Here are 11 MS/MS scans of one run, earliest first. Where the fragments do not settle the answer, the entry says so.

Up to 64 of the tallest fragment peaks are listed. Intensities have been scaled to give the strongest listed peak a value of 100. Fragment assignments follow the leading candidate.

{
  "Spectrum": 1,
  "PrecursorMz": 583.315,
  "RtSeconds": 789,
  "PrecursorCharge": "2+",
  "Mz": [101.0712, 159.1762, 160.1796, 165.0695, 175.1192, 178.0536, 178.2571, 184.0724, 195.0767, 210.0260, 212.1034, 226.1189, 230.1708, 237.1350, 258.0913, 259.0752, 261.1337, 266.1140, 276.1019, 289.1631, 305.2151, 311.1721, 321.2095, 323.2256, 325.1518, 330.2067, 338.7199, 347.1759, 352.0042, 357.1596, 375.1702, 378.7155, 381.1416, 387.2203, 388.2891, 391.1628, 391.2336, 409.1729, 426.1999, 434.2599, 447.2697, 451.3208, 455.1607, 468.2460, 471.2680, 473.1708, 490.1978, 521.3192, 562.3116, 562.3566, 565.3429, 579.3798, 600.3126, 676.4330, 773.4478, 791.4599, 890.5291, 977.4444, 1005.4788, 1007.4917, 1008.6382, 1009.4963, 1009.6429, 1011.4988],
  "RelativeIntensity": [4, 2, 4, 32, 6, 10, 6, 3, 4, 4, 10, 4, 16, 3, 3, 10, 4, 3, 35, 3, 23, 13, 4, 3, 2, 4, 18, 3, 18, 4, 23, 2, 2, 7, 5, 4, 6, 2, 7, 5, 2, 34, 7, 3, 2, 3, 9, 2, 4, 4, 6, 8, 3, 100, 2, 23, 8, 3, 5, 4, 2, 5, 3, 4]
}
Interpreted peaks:
451.3208: y1 +K[TMTpro]
579.3798: y2 +Q
676.4330: y3 +P
791.4599: y4 +D
890.5291: y5 +V
276.1019: b2 +M[Oxidation]Q
375.1702: b3 +V
490.1978: b4 +D
562.3566: y2-NH3
773.4478: y4-H2O
212.1034: b2-CH4SO
258.0913: b2-H2O
259.0752: b2-NH3
311.1721: b3-CH4SO
357.1596: b3-H2O
426.1999: b4-CH4SO
473.1708: b4-NH3
347.1759: a3
226.1189: internal PQ
101.0712: imm(Q)
305.2151: whole tag
Possible identities: {"M[Oxidation]QVDPQK[TMTpro]": "99%"}

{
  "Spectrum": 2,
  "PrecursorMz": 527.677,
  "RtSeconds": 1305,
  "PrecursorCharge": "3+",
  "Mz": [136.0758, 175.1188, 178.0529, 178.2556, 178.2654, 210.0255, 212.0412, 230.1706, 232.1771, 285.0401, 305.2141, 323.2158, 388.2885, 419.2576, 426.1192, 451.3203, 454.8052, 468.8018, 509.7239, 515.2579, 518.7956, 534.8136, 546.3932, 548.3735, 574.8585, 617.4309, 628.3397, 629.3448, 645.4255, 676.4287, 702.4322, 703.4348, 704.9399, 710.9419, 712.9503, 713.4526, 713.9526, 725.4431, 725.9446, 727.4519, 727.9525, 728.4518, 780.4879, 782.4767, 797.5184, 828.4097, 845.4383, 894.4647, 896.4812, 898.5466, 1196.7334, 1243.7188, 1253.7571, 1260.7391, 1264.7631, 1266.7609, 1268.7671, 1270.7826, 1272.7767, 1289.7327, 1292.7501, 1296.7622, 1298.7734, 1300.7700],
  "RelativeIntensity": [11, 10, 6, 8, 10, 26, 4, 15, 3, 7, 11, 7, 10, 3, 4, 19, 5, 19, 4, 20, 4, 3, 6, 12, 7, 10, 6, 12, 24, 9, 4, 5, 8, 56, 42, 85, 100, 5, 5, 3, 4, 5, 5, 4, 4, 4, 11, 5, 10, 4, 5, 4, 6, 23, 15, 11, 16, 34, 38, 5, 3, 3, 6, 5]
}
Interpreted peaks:
451.3203: y1 +K[TMTpro]
548.3735: y2 +P
645.4255: y3 +P
323.2158: y3^2
574.8585: y7^2
546.3932: b2 +K[TMTpro]L
617.4309: b3 +A
780.4879: b4 +Y
468.8018: b5^2 +R
136.0758: imm(Y)
305.2141: whole tag
Possible identities: {"K[TMTpro]LAYRPPK[TMTpro]": "75%", "[TMTpro]-KLAYRPPK[TMTpro]": "15%"}

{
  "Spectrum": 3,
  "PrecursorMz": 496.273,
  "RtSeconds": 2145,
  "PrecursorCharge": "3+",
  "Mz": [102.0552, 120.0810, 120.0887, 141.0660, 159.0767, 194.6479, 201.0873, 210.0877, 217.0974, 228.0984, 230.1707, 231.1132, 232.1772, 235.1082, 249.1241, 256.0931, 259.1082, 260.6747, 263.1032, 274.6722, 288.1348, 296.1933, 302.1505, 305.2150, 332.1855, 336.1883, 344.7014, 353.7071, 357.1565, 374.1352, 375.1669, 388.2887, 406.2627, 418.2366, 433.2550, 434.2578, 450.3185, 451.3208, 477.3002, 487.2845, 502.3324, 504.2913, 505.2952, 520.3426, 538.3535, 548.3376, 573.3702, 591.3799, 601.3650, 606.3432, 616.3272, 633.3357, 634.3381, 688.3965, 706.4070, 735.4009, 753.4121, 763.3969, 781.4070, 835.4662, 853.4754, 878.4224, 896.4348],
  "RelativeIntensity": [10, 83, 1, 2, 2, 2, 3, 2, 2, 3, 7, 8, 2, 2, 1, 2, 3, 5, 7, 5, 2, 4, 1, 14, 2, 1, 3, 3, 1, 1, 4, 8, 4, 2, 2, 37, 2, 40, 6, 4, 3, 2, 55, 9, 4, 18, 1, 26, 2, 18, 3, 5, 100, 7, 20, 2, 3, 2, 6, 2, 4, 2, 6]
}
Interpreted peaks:
451.3208: y1 +K[TMTpro]
520.3426: y2 +S[Dehydrated]
260.6747: y2^2
591.3799: y3 +A
296.1933: y3^2
706.4070: y4 +D
353.7071: y4^2
853.4754: y5 +F
434.2578: b1 +[TMTpro]-E
505.2952: b2 +A
634.3381: b3 +E
781.4070: b4 +F
896.4348: b5 +D
502.3324: y2-H2O
573.3702: y3-H2O
688.3965: y4-H2O
344.7014: y4-H2O^2
835.4662: y5-H2O
418.2366: y5-H2O^2
487.2845: b2-H2O
616.3272: b3-H2O
763.3969: b4-H2O
878.4224: b5-H2O
406.2627: a1
477.3002: a2
606.3432: a3
753.4121: a4
141.0660: internal AS[Dehydrated]
201.0873: internal AE
235.1082: internal FD-CO
256.0931: internal DAS[Dehydrated]
263.1032: internal FD
102.0552: imm(E)
120.0810: imm(F)
305.2150: whole tag
Possible identities: {"[TMTpro]-EAEFDAS[Dehydrated]K[TMTpro]": "90%"}

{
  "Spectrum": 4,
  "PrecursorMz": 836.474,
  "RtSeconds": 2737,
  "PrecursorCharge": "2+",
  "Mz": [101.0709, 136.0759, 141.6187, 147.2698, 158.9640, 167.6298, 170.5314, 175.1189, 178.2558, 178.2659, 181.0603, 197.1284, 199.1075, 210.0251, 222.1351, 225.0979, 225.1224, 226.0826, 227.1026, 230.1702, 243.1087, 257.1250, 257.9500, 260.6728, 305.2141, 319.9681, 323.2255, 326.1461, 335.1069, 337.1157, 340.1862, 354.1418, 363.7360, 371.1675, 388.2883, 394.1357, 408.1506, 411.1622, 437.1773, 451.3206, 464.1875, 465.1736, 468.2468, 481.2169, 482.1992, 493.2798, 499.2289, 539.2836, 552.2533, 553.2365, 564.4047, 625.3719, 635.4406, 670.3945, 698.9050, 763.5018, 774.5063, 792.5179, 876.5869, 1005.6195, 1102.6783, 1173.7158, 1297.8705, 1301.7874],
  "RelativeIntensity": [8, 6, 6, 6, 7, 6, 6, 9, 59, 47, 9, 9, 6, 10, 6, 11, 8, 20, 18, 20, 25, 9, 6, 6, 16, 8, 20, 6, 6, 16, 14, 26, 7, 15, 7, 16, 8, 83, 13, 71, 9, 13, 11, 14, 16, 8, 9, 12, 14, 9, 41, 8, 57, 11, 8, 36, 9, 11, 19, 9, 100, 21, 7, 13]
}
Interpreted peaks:
451.3206: y1 +K[TMTpro]
564.4047: y2 +L
635.4406: y3 +A
763.5018: y4 +Q
876.5869: y5 +I
1005.6195: y6 +E
1102.6783: y7 +P
1173.7158: y8 +A
1301.7874: y10 +GA
243.1087: b2 +QN
371.1675: b3 +Q
499.2289: b5 +GA
225.0979: b2-H2O
226.0826: b2-NH3
354.1418: b3-NH3
411.1622: b4-NH3
481.2169: b5-H2O
482.1992: b5-NH3
552.2533: b6-H2O
553.2365: b6-NH3
101.0709: a1
199.1075: internal PE-CO
227.1026: internal PE
257.1250: internal QGA
340.1862: internal PEI
468.2468: internal PEIQ
539.2836: internal PEIQA
305.2141: whole tag
Possible identities: {"QNQGAAPEIQALK[TMTpro]": "99%"}

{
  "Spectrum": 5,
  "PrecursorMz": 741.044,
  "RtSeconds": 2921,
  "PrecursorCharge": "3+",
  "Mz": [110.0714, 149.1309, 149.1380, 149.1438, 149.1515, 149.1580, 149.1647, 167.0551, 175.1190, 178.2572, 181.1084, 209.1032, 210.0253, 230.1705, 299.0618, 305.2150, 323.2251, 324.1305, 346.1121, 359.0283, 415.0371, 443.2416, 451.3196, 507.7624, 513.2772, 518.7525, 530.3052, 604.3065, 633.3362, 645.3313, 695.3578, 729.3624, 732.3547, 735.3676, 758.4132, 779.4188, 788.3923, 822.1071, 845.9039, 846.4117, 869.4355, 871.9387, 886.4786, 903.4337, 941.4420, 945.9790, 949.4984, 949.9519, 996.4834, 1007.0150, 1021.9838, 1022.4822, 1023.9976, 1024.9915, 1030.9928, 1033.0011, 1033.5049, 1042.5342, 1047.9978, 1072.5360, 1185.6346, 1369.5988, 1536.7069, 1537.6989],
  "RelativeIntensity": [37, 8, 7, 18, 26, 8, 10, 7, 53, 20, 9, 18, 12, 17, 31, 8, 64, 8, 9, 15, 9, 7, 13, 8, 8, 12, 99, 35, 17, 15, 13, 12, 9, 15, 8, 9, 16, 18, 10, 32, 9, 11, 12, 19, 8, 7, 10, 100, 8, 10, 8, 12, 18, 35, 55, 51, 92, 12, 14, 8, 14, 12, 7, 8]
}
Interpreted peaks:
175.1190: y1 +R
530.3052: y4 +NLQ
645.3313: y5 +D
758.4132: y6 +I
886.4786: y7 +Q
1072.5360: y9 +GE
443.2416: b6^2
518.7525: b7^2 +E[Cation:Na]
732.3547: b11^2
846.4117: b13^2 +ID
903.4337: b14^2 +N
1023.9976: b16^2 +LQ
513.2772: y4-NH3
788.3923: y14-H2O^2
845.9039: y15-H2O^2
735.3676: precursor-NH3^3
110.0714: imm(H)
305.2150: whole tag
Possible identities: {"[TMTpro]-HADSVAELGEQIDNLQR and a sodium ion in place of a proton (+21.982 Da), position not fixed by the fragments": "90%"}

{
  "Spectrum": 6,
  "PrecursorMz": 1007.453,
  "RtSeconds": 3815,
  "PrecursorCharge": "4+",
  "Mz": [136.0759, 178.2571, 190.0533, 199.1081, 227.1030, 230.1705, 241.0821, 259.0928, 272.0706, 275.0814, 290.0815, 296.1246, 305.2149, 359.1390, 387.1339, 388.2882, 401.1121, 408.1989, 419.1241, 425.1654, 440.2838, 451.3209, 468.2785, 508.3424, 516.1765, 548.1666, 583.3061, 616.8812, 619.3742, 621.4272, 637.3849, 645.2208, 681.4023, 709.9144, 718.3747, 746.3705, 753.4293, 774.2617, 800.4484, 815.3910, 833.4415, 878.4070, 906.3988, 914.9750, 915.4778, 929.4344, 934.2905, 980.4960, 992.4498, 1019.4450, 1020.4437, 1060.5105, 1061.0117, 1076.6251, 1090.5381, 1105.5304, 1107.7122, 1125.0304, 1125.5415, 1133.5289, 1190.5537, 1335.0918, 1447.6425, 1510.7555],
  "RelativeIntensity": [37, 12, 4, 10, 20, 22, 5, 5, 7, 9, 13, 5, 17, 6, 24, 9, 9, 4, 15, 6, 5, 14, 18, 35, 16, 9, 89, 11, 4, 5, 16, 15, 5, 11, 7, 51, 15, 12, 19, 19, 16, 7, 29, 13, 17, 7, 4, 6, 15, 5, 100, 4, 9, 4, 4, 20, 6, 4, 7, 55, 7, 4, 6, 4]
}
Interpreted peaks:
451.3209: y1 +K[TMTpro]
508.3424: y2 +G
637.3849: y3 +E
800.4484: y4 +Y
616.8812: y5^2 +K[TMTpro]
681.4023: y6^2 +E
709.9144: y7^2 +G
753.4293: y8^2 +S
833.4415: y9^2 +C[Carbamidomethyl]
914.9750: y10^2 +Y
980.4960: y11^2 +M
1060.5105: y12^2 +C[Carbamidomethyl]
1125.0304: y13^2 +E
468.2785: b1 +[TMTpro]-Y
583.3061: b2 +D
746.3705: b3 +Y
906.3988: b4 +C[Carbamidomethyl]
1020.4437: b5 +N
1133.5289: b6 +I
619.3742: y3-H2O
440.2838: a1
718.3747: a3
878.4070: a4
992.4498: a5
1105.5304: a6
199.1081: internal PE-CO
227.1030: internal PE
241.0821: internal EE-H2O
259.0928: internal EE
272.0706: internal EC[Carbamidomethyl]-H2O
275.0814: internal C[Carbamidomethyl]N
290.0815: internal EC[Carbamidomethyl]
387.1339: internal PEC[Carbamidomethyl]
401.1121: internal EC[Carbamidomethyl]E-H2O
419.1241: internal EC[Carbamidomethyl]E
516.1765: internal PEC[Carbamidomethyl]E
548.1666: internal EC[Carbamidomethyl]EE
645.2208: internal PEC[Carbamidomethyl]EE
774.2617: internal PEC[Carbamidomethyl]EEE
136.0759: imm(Y)
305.2149: whole tag
915.4778: y10^2 13C
1061.0117: y12^2 13C
1125.5415: y13^2 13C
Possible identities: {"[TMTpro]-YDYC[Carbamidomethyl]NIPEC[Carbamidomethyl]EEEC[Carbamidomethyl]MYC[Carbamidomethyl]SGEK[TMTpro]YEGK[TMTpro] isolated at M+1": "99%"}

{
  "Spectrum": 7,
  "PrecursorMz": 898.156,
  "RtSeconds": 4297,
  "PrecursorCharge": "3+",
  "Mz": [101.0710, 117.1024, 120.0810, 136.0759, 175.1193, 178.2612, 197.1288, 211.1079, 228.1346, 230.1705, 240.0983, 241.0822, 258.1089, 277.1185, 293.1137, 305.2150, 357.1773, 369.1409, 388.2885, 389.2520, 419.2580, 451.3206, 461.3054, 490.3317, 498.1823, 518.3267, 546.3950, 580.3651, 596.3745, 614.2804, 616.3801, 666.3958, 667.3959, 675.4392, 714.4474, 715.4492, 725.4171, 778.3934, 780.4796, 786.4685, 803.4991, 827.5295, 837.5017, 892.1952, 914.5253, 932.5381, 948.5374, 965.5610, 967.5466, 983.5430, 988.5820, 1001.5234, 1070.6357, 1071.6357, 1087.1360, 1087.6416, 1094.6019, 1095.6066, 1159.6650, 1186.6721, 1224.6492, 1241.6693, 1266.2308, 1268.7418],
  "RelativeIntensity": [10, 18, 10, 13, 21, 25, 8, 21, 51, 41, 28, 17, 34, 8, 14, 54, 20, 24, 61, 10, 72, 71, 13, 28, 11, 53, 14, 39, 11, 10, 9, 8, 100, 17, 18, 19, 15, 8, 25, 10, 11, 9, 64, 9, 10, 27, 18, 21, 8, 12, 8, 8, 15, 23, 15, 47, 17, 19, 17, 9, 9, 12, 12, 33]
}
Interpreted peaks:
451.3206: y1 +K[TMTpro]
580.3651: y2 +E
667.3959: y3 +S
780.4796: y4 +L
837.5017: y5 +G
419.2580: y5^2
965.5610: y6 +Q
1094.6019: y7 +E
1241.6693: y8 +F
983.5430: y11^2 +K[TMTpro]YE
228.1346: b2 +VQ
357.1773: b3 +E
614.2804: b5 +QE
1159.6650: b7 +LK[TMTpro]
948.5374: y6-NH3
1224.6492: y8-NH3
1095.6066: y13-H2O^2
211.1079: b2-NH3
240.0983: internal QE-H2O
258.1089: internal QE
277.1185: internal EF
293.1137: internal YE
546.3950: internal LK[TMTpro]
596.3745: internal K[TMTpro]Y
675.4392: internal ELK[TMTpro]
725.4171: internal K[TMTpro]YE
803.4991: internal QELK[TMTpro]
101.0710: imm(Q)
120.0810: imm(F)
136.0759: imm(Y)
305.2150: whole tag
Possible identities: {"VQEQELK[TMTpro]YEFEQGLSEK[TMTpro]": "99%"}

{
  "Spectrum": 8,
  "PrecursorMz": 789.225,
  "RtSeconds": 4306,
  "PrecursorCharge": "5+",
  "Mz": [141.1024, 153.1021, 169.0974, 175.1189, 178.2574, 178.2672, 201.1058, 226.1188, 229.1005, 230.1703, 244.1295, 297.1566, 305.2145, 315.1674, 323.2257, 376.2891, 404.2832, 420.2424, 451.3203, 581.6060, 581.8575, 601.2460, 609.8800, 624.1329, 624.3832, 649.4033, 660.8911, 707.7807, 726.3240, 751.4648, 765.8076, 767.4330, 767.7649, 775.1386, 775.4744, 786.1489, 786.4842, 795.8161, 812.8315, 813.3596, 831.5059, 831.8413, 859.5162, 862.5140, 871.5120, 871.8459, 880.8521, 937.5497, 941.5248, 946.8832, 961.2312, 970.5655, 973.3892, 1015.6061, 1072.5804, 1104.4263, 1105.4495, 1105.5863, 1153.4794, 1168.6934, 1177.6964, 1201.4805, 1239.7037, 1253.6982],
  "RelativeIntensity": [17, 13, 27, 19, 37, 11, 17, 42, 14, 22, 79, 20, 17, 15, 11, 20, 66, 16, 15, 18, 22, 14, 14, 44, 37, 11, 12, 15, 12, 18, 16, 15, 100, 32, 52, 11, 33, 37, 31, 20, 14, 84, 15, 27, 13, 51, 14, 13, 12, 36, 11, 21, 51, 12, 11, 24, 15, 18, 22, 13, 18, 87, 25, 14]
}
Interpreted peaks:
175.1189: y1 +R
726.3240: y5
813.3596: y6 +S
973.3892: y7 +C[Carbamidomethyl]
1104.4263: y8 +M
1201.4805: y9 +P
601.2460: y9^2
707.7807: b10^3
751.4648: b11^3 +M
775.1386: b12^3 +A
812.8315: b13^3 +L
831.8413: b14^3 +G
880.8521: b15^3 +M[Oxidation]
305.2145: whole tag
775.4744: b12^3 13C
Possible identities: {"[TMTpro]-K[TMTpro]LDREEIK[TMTpro]PVMALGM[Oxidation]VPMC[Carbamidomethyl]SYQMER isolated at M+2": "65%", "[TMTpro]-K[TMTpro]LDREEIK[TMTpro]PVM[Oxidation]ALGMVPMC[Carbamidomethyl]SYQMER isolated at M+2": "30%"}

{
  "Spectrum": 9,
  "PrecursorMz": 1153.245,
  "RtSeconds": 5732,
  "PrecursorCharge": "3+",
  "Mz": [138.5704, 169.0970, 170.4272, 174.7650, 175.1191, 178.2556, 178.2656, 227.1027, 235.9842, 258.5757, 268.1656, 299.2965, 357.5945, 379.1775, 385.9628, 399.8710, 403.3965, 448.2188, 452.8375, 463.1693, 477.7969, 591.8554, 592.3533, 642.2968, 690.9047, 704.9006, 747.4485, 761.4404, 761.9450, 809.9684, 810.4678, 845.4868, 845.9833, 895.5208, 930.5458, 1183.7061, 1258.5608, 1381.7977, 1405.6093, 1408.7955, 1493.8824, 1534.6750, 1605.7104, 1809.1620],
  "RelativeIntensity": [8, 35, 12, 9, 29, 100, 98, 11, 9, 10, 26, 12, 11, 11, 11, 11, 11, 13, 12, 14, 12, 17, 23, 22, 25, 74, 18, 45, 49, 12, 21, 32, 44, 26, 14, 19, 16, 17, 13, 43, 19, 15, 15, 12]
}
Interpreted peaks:
175.1191: y1 +R
448.2188: y4 +SAD
642.2968: y6 +GH
591.8554: b7^2
1408.7955: b9 +PE
704.9006: b9^2
761.4404: b10^2 +L
809.9684: b11^2 +P
845.4868: b12^2 +A
930.5458: b14^2 +VA
268.1656: internal PAV
592.3533: b7^2 13C
761.9450: b10^2 13C
810.4678: b11^2 13C
845.9833: b12^2 13C
Possible identities: {"[TMTpro]-FRLNFLSPELPAVAEFSTNETM[Oxidation]GHSADR isolated at M+1": "80%", "[TMTpro]-FRLNFLSPELPAVAEFSTN[Deamidated]ETM[Oxidation]GHSADR": "5%"}

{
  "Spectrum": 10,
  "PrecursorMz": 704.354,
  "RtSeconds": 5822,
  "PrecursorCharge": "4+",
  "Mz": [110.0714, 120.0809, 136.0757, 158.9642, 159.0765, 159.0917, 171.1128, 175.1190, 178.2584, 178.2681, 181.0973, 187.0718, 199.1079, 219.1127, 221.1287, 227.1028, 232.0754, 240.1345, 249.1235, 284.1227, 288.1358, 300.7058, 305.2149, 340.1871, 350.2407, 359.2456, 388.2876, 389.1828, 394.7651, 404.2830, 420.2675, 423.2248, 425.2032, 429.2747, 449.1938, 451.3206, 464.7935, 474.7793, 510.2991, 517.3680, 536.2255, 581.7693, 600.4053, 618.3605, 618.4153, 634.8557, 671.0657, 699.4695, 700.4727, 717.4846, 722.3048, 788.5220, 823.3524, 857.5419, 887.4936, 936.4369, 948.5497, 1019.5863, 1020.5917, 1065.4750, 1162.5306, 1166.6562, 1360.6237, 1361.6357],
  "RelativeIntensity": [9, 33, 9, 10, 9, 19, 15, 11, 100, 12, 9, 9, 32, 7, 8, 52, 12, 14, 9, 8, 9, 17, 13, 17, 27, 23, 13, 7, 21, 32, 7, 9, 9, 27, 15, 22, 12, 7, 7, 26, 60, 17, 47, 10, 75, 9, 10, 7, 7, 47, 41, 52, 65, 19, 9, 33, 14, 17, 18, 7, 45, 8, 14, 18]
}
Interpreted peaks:
175.1190: y1 +R
449.1938: y4 +C[Carbamidomethyl]GG
536.2255: y5 +S
722.3048: y6 +W
823.3524: y7 +T
936.4369: y8 +I
1065.4750: y9 +E
1162.5306: y10 +P
581.7693: y10^2
1360.6237: y12 +PT
404.2830: b1 +[TMTpro]-V
517.3680: b2 +L
618.4153: b3 +T
717.4846: b4 +V
788.5220: b5 +A
948.5497: b6 +C[Carbamidomethyl]
1019.5863: b7 +A
1166.6562: b8 +F
600.4053: b3-H2O
699.4695: b4-H2O
159.0765: internal TG
171.1128: internal VA
181.0973: internal PT-H2O
187.0718: internal GE
199.1079: internal PT
219.1127: internal AF
221.1287: internal FT-CO
227.1028: internal EP
232.0754: internal AC[Carbamidomethyl]
249.1235: internal FT
284.1227: internal GEP
288.1358: internal TW
340.1871: internal PEI
425.2032: internal EPTP
120.0809: imm(F)
159.0917: imm(W)
305.2149: whole tag
700.4727: b4-H2O 13C
1020.5917: b7 13C
1361.6357: y12 13C
Possible identities: {"[TMTpro]-VLTVAC[Carbamidomethyl]AFTGEPTPEITWSC[Carbamidomethyl]GGR isolated at M+1": "99%"}

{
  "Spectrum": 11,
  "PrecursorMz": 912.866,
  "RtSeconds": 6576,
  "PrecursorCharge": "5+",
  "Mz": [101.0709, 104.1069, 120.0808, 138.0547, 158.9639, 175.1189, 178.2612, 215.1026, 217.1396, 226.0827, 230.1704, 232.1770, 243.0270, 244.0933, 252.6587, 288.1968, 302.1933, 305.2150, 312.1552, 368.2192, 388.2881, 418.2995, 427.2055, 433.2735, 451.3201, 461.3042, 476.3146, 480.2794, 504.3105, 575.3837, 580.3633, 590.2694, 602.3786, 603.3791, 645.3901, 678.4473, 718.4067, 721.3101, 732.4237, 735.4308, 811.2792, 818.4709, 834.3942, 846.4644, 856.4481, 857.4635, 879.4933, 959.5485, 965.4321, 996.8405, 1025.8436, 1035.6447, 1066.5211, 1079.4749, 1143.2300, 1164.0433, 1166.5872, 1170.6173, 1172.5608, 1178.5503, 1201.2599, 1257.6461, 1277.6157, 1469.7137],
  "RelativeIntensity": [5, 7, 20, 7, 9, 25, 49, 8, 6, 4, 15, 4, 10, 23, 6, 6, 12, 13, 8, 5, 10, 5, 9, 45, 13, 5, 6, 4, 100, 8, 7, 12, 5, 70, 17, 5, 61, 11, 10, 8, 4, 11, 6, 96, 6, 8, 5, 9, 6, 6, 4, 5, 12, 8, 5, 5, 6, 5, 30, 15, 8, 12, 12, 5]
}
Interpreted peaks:
175.1189: y1 +R
427.2055: y3 +HD
590.2694: y4 +Y
721.3101: y5 +M
834.3942: y6 +L
965.4321: y7 +M
1079.4749: y8 +N
1178.5503: y9 +V
1277.6157: y10 +V
1066.5211: y14^2
1172.5608: y16^2 +PD
996.8405: y19^3 +PK[TMTpro]D
1025.8436: y20^3 +S
433.2735: b1 +[TMTpro]-Q
504.3105: b2 +A
603.3791: b3 +V
718.4067: b4 +D
846.4644: b5 +Q
959.5485: b6 +I
1164.0433: y16-NH3^2
476.3146: a2
575.3837: a3
818.4709: a5
215.1026: internal VD
244.0933: internal DQ
645.3901: internal PK[TMTpro]D
732.4237: internal SPK[TMTpro]D
857.4635: internal PK[TMTpro]DPD
101.0709: imm(Q)
120.0808: imm(F)
305.2150: whole tag
Possible identities: {"[TMTpro]-QAVDQISSGFFSPK[TMTpro]DPDC[Carbamidomethyl]FK[TMTpro]DVVNMLMYHDR isolated at M+1": "99%"}

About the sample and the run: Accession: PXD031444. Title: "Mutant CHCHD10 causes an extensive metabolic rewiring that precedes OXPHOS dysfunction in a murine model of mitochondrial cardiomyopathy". organism=Mus musculus. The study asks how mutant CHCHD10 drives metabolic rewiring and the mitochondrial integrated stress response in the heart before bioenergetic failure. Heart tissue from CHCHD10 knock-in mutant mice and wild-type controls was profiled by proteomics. Sample details: material: heart. Proteolysis was carried out with trypsin. Instrument used: Orbitrap Fusion Lumos. Fragmentation used: HCD.